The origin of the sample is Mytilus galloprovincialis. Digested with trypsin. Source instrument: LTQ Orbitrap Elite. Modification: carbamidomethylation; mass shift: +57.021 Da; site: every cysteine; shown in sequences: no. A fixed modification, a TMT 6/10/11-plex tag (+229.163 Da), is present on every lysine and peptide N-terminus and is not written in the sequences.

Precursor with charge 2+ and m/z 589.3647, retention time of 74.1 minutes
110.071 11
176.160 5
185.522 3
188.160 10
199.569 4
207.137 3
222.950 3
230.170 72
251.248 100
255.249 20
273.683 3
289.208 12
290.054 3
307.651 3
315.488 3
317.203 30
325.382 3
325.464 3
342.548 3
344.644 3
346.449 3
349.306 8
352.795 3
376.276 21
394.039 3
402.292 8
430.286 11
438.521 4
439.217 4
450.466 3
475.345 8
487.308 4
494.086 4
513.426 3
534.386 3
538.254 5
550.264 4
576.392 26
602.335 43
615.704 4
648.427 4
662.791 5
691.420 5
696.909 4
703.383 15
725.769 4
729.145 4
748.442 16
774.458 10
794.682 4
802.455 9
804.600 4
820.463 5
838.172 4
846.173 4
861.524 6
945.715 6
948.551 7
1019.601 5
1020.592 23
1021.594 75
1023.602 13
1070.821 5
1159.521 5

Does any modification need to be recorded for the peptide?
No, none.

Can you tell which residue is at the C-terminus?
That is lysine (K).

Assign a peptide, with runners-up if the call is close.
SIGDTVK, near certain

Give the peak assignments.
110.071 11 ?
176.160 5 ?
185.522 3 ?
188.160 10 ?
199.569 4 ?
207.137 3 ?
222.950 3 ?
230.170 72 whole tag
251.248 100 ?
255.249 20 ?
273.683 3 ?
289.208 12 a1
290.054 3 ?
307.651 3 ?
315.488 3 ?
317.203 30 b1
325.382 3 ?
325.464 3 ?
342.548 3 ?
344.644 3 ?
346.449 3 ?
349.306 8 ?
352.795 3 ?
376.276 21 y1
394.039 3 ?
402.292 8 a2
430.286 11 b2
438.521 4 ?
439.217 4 ?
450.466 3 ?
475.345 8 y2
487.308 4 b3
494.086 4 ?
513.426 3 ?
534.386 3 ?
538.254 5 ?
550.264 4 ?
576.392 26 y3
602.335 43 b4
615.704 4 ?
648.427 4 ?
662.791 5 ?
691.420 5 y4
696.909 4 ?
703.383 15 b5
725.769 4 ?
729.145 4 ?
748.442 16 y5
774.458 10 a6
794.682 4 ?
802.455 9 b6
804.600 4 ?
820.463 5 ?
838.172 4 ?
846.173 4 ?
861.524 6 y6
945.715 6 ?
948.551 7 ?
1019.601 5 ?
1020.592 23 ?
1021.594 75 ?
1023.602 13 ?
1070.821 5 ?
1159.521 5 ?

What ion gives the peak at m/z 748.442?
The signal at m/z 748.442 is annotated y5: the last 5 residues (GDTVK), charge 1+.

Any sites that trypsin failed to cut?
None present.

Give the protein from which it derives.
Ferritin (MGAL_10B061171, A0A8B6GDF2), residues 199 to 205.

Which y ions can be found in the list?
y1, y2, y3, y4, y5 and y6.